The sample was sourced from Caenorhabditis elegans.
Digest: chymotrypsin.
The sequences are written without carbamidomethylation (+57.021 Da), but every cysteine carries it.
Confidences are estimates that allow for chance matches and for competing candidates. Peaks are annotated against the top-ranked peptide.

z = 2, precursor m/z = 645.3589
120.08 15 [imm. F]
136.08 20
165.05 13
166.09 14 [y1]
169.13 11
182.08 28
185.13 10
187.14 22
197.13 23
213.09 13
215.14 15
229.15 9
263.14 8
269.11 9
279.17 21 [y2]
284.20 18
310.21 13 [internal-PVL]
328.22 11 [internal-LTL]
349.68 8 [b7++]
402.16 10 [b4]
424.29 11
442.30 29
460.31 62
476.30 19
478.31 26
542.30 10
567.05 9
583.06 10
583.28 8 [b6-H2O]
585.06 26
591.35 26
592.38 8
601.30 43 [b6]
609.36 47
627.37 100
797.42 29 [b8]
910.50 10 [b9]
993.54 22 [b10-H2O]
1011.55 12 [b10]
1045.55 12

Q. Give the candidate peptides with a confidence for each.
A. SGEQKAPVLTLF, 99%

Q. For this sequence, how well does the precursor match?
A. m/z calculated: 645.3586. Resulting error: +0.4 ppm.

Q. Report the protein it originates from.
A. Lariat debranching enzyme (dbr-1, Q966M6), residues 109 to 120.